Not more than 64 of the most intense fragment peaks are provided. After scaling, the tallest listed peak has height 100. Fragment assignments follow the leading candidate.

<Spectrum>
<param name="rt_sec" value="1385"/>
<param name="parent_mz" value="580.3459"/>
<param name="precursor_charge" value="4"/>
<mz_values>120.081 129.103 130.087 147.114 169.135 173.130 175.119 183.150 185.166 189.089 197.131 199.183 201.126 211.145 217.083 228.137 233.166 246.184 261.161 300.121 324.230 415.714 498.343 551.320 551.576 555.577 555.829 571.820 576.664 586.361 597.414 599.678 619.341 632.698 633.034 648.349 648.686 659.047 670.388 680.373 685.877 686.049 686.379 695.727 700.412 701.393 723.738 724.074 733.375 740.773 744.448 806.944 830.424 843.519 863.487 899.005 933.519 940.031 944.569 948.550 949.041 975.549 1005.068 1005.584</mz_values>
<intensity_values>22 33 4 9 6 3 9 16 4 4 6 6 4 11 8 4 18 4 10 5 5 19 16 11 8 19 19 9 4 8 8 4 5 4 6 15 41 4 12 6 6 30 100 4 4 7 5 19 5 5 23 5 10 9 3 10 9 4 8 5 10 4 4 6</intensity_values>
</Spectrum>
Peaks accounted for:
129.103: y1-H2O
130.087: y1-NH3
147.114: y1
169.135: a2
197.131: b2
246.184: y2
555.577: y20⁴⁺
555.829: y20⁴⁺ 13C
571.820: y10²⁺
586.361: y5
599.678: y16³⁺
632.698: y17³⁺
633.034: y17³⁺ 13C
670.388: y18³⁺
685.877: y12²⁺
700.412: y6
806.944: y14²⁺
863.487: y15²⁺
899.005: y16²⁺
940.031: y17-NH3²⁺
948.550: y17²⁺
1005.068: y18²⁺
Rank 1: VPIIVAINKIDKENANPDKVK
Confidence: confident
Modifications: none
Formula: C104H180N28O31
Precursor error: +7.6 ppm
Explained intensity: 26%
Precursor neutral mass: 2317.354 Da

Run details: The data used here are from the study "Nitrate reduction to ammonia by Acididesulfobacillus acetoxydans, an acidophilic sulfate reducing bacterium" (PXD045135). The origin of the sample is Acididesulfobacillus acetoxydans. Sample details: strain: DSM 29876; material: cells; medium: anoxic basal medium with glycerol and yeast extract; time: mid-exponential phase; treatment: sulfate as electron acceptor (20 mM sulfate). Protease for the digest: trypsin. Spectra from Orbitrap Exploris 480, fragmentation method HCD.